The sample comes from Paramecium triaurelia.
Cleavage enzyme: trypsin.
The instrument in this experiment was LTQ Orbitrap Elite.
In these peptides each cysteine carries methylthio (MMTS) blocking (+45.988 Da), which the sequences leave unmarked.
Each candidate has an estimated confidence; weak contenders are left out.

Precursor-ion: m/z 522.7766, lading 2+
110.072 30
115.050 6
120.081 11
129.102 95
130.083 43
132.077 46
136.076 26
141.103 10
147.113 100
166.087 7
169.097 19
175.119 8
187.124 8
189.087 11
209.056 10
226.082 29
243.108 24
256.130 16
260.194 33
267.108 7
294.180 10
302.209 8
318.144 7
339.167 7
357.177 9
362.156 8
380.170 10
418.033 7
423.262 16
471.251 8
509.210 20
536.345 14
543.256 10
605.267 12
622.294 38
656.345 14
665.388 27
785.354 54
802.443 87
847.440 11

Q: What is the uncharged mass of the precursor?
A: It comes to 1043.539 Da, via (m/z − 1.00728) × 2.

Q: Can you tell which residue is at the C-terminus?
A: It is lysine (K).

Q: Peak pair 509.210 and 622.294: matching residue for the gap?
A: Delta = 113.084; match: leucine or isoleucine (L/I) (residue mass 113.084).

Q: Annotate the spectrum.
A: 147.113 y1, 129.102 y1-H2O, 802.443 y6, 785.354 b6, 622.294 b5, 260.194 y2, 110.072 imm. H, 226.082 b2-NH3, 665.388 y5, 136.076 imm. Y, 243.108 b2, 509.210 b4, 423.262 y3, 536.345 y4, 605.267 b5-NH3, 543.256 int. HELY, 380.170 b3, 362.156 b3-H2O, 267.108 int. HE

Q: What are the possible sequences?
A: NQHELYIK (0.99)

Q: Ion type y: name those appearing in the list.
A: y1, y2, y3, y4, y5 and y6.